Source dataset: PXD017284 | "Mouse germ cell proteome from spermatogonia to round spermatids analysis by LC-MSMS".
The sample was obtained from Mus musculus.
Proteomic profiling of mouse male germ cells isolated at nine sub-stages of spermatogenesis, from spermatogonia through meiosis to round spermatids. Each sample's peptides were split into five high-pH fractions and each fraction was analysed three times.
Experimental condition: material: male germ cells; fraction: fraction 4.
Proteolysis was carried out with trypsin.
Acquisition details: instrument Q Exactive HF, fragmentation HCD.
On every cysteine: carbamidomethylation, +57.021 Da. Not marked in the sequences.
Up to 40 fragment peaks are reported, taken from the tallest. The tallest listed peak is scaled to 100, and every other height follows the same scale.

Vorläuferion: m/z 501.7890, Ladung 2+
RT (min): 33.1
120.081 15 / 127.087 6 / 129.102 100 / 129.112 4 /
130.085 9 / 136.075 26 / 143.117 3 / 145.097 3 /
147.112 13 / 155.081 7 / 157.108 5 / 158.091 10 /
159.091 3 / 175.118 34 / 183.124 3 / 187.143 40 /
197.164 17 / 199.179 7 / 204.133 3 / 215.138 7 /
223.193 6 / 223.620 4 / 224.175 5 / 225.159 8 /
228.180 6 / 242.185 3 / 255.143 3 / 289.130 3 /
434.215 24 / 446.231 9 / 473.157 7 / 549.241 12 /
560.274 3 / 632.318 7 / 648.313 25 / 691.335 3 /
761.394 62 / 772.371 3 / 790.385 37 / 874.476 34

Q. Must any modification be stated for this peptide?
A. No, there is none to report.

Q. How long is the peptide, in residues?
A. A total of 8 residues.

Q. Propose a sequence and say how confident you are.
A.
1. KLLVDQMR	0.99

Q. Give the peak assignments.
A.
761.394	y6
175.118	y1
874.476	y7
648.313	y5
434.215	y3
549.241	y4
158.091	y1-NH3
225.159	b2-NH3
224.175	b2-H2O
157.108	y1-H2O
129.112	Imm-R
242.185	b2
289.130	y2-NH3

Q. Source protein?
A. Integrator complex subunit 8 (Ints8, Q80V86), residues 475 to 482.

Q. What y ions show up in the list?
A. y1, y3, y4, y5, y6 and y7.

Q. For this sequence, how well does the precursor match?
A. The error is -5.7 ppm, given a calculated m/z of 501.7919.